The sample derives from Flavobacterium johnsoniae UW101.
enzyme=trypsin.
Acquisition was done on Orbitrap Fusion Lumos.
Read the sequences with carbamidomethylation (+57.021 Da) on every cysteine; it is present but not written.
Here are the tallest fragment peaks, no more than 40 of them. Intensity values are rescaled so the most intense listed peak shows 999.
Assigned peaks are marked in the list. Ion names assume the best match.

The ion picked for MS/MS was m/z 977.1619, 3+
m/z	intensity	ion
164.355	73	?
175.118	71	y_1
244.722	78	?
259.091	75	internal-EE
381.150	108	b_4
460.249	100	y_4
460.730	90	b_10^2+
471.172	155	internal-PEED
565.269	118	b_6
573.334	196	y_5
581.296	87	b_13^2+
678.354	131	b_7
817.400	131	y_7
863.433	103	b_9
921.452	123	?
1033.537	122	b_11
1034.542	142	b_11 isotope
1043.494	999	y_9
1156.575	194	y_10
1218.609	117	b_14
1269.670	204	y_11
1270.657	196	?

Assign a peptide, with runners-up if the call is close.
1. DAGHIALNAGIGAGAEEILIPEEDLGLDR (prob. 0.99)